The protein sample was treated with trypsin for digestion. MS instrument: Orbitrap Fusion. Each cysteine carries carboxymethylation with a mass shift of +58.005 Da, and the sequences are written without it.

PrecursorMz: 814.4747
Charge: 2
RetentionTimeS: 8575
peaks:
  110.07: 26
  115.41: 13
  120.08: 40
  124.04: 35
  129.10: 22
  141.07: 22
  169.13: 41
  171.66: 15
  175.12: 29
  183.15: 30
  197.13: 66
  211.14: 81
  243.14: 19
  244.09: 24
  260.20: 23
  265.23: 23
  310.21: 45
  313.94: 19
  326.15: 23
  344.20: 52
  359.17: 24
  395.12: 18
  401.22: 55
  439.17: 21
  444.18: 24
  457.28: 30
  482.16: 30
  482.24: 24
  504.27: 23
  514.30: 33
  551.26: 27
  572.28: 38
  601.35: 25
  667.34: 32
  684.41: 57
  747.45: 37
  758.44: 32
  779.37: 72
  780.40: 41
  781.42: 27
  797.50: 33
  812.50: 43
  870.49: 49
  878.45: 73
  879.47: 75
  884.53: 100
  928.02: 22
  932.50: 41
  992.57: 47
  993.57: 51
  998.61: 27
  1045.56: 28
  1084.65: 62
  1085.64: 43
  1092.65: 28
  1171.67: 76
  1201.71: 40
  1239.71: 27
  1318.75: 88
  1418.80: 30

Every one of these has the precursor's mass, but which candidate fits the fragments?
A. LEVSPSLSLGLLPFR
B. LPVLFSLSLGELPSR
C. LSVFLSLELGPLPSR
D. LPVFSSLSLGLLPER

Choose D, LPVFSSLSLGLLPER. Matched fragment ions of the b and y series: 2 for A, 4 for B, 1 for C and 12 for D.

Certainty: 99%
Peak assignments:
884.53,y8
1318.75,y12
211.14,b2
1171.67,y11
1084.65,y10
684.41,y6
401.22,y3
344.20,int(PVF)
310.21,b3
120.08,Imm-F
514.30,y4
797.50,y7
183.15,a2
457.28,b4
175.12,y1